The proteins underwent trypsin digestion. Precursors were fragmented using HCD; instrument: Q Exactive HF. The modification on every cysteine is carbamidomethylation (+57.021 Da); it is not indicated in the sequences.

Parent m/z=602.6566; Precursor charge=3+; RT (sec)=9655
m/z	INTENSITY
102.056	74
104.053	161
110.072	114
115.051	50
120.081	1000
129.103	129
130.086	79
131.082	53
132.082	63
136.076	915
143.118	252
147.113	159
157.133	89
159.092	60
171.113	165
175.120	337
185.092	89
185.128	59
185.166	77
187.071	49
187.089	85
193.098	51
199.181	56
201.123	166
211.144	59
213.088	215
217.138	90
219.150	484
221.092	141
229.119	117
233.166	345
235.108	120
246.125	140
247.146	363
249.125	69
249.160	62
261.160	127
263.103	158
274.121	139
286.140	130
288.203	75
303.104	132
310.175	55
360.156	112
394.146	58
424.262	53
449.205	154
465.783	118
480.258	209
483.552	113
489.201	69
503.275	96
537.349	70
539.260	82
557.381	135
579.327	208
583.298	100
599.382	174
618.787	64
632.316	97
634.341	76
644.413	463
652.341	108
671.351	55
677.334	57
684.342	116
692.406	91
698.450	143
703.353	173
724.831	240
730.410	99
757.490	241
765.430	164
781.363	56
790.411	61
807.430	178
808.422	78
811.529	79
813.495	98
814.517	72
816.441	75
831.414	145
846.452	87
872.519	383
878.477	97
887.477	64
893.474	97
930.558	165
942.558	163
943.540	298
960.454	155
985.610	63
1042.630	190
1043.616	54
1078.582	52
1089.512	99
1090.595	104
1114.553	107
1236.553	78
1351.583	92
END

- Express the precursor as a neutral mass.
  The calculation (m/z − 1.00728) × 3 returns 1804.948 Da.

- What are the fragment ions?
  175.120 y1; 480.258 y4; 579.327 y5; 692.406 y6; 807.430 y7; 878.477 y8; 539.260 b5; 652.341 b6; 765.430 b7; 1114.553 b10; 816.441 b15(2+); 790.411 y7-NH3; 634.341 b6-H2O; 110.072 H immonium; 120.081 F immonium; 136.076 Y immonium

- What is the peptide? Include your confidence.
  HTNVSILYADIVGFTR
Reliability: 99%

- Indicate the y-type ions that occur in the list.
  y1, y4, y5, y6, y7 and y8.